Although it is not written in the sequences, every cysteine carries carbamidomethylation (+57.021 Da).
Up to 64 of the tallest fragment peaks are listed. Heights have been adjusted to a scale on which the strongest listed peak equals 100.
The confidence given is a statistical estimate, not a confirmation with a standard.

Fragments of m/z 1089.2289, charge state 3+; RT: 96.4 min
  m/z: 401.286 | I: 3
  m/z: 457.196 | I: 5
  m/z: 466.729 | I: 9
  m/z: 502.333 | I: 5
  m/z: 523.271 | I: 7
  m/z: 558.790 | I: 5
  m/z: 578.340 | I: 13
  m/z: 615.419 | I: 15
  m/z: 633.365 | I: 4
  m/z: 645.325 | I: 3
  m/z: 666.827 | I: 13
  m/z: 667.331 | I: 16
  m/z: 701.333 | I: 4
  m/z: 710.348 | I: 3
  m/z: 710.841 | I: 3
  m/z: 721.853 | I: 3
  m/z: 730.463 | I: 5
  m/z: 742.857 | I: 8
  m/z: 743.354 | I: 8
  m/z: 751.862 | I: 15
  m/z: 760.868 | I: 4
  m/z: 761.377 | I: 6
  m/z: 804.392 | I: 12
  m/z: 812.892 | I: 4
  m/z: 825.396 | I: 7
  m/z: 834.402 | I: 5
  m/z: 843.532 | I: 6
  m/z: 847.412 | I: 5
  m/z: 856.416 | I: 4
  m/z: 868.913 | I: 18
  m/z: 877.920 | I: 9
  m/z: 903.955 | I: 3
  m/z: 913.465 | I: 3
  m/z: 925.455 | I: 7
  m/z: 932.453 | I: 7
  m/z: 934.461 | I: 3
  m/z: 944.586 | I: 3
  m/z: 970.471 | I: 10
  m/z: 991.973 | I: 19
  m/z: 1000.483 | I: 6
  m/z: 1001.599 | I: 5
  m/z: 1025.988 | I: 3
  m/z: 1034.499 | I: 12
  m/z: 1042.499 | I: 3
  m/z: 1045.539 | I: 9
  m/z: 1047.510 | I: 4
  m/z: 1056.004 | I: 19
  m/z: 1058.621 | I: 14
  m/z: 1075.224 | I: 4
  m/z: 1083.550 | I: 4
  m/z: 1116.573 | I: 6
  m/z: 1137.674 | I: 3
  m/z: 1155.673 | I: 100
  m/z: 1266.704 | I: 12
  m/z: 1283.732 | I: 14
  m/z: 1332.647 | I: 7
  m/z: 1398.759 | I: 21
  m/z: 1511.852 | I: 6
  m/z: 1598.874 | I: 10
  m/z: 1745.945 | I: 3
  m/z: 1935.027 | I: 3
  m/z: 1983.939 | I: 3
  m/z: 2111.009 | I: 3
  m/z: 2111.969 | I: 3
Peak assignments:
401.286,y3
502.333,y4
615.419,y5
843.532,y7
944.586,y8
1001.599,y9
1058.621,y10
1155.673,y11
578.340,y11^2+
1283.732,y12
1398.759,y13
1511.852,y14
1598.874,y15
1745.945,y16
457.196,b3
667.331,b5
804.392,b6
932.453,b7
466.729,b7^2+
1045.539,b8
523.271,b8^2+
1116.573,b9
558.790,b9^2+
1332.647,b11
666.827,b11^2+
710.348,b12^2+
760.868,b13^2+
834.402,b14^2+
877.920,b15^2+
934.461,b16^2+
991.973,b17^2+
2111.009,b18
1056.004,b18^2+
1266.704,y12-17
633.365,y12-18^2+
701.333,b12-18^2+
751.862,b13-18^2+
825.396,b14-18^2+
868.913,b15-18^2+
925.455,b16-18^2+
1083.550,p-17^3+
First choice: (+43.01)-PCRPLHQLATDSTFSLDQPGGTLDLTLIR
Probability correct: 0.99
Monoisotopic mass: 3264.6561 Da; Precursor error: +2.7 ppm; Explained intensity: 81%; Cleavages seen: 21 of 28; Source protein: Transcription intermediary factor 1-beta (TRIM28, Q13263); Neutral mass: 3264.665 Da; Residues the ladder does not order: P1-R3, P4-L5, T10-D11, L23-D24, L27-R29

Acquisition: Biological source: Homo sapiens. For these spectra the fragmentation method was HCD.